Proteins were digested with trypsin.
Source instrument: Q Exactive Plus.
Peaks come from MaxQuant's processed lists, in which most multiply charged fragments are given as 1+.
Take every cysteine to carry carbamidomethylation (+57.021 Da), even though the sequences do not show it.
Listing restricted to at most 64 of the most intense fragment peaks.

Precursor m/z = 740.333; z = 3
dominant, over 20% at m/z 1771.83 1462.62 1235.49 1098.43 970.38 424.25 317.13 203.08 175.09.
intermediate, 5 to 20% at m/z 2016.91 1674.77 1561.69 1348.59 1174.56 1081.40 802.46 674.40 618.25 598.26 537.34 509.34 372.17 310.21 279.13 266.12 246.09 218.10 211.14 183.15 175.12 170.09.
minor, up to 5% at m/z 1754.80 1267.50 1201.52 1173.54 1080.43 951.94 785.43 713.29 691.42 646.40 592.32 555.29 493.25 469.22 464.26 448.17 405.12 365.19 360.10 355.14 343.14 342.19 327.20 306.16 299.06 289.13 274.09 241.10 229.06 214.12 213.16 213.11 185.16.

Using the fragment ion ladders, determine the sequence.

Neutral precursor mass: 2217.977 Da, from m/z 740.333 at charge 3+.

y-ion ladder, read starting at the C-terminus, from H2O plus a proton (19.018):
y1 175.12: +156.10 = R
y2 306.16: +131.04 = M
y3 469.22: +163.06 = Y
y4 598.26: +129.04 = E
y5 713.29: +115.03 = D
y7 970.38: +257.09 = maybe C(+57.02) + P, or E + Q; order not shown
y8 1098.43: +128.05 = Q
y9 1235.49: +137.06 = H
y10 1348.59: +113.10 = L/I
y11 1462.62: +114.03 = N
y12 1561.69: +99.07 = V
y13 1674.77: +113.08 = L/I
y14 1771.83: +97.06 = P
y16 2016.91: +245.08 = maybe M + N; order not shown
Gap from the last y ion to MH+: 202.07 = maybe A + M, or D + S; order not shown

The b series goes from the N-terminus, and its starting value is a proton (1.007):
b2 203.08: +202.07 = maybe A + M, or D + S; order not shown
b3 317.13: +114.05 = N
b4 448.17: +131.04 = M

From these steps alone: [202.07 Da]NMPLVNLHQ[257.09 Da]DEYMR. Mass does not tell L from I, so L stands for either.

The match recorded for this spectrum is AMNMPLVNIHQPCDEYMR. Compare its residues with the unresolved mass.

AM accounts for the 202.07 gap (calc. 202.078).
PC[Carbamidomethyl] accounts for the 257.09 gap (calc. 257.083).
Whole peptide: calculated 2217.979 Da, measured 2217.977.

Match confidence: confident, 99%
Peak assignments:
- 175.09: a2
- 175.12: y1
- 183.15: internal PL-CO
- 185.16: internal LV-CO
- 203.08: b2
- 211.14: internal PL
- 213.16: internal LV
- 214.12: internal VN
- 218.10: internal MN-CO
- 246.09: internal MN
- 266.12: internal HQ
- 289.13: a3
- 306.16: y2
- 310.21: internal PLV
- 317.13: b3
- 327.20: internal LVN
- 342.19: internal MPL
- 343.14: internal NMP
- 365.19: internal NIH
- 424.25: internal PLVN
- 448.17: b4
- 464.26: internal VNIH
- 469.22: y3
- 493.25: internal NIHQ
- 537.34: internal PLVNI
- 598.26: y4
- 618.25: y9 2+
- 674.40: internal PLVNIH
- 713.29: y5
- 951.94: y15 2+
- 970.38: y7
- 1080.43: y8-H2O
- 1081.40: y8-NH3
- 1098.43: y8
- 1235.49: y9
- 1348.59: y10
- 1462.62: y11
- 1561.69: y12
- 1674.77: y13
- 1754.80: y14-NH3
- 1771.83: y14
- 2016.91: y16